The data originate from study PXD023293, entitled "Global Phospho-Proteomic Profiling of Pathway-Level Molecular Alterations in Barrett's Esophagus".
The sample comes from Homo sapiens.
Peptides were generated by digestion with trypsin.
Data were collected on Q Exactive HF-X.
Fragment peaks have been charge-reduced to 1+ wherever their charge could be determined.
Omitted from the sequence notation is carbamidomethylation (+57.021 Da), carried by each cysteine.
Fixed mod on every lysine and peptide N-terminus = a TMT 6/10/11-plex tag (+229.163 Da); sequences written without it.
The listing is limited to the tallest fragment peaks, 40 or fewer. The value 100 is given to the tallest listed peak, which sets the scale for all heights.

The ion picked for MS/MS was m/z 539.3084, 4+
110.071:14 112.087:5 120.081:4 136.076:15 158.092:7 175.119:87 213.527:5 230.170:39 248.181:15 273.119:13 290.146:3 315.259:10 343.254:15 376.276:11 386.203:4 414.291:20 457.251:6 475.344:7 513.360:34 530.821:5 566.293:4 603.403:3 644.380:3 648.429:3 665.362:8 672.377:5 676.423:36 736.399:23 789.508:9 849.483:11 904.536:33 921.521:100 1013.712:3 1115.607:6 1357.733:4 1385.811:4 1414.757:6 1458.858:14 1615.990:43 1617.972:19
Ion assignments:
| m/z | ion |
|---|---|
| 376.276 | y1 |
| 475.344 | y2 |
| 603.403 | y3 |
| 343.254 | b1 |
| 1115.607 | b7 |
| 1357.733 | b9 |
| 1414.757 | b10 |
| 315.259 | a1 |
| 110.071 | immonium H |
| 112.087 | immonium R-NH3 |
| 230.170 | whole tag |
Ranking:
  IRDLEVCLEGHQVK | 0.90
Modifications: only the fixed ones | Error: +0.6 ppm | Intensity explained: 18% | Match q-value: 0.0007 | Organism: Homo sapiens | Order taken from the database: R2-C7, L8-E9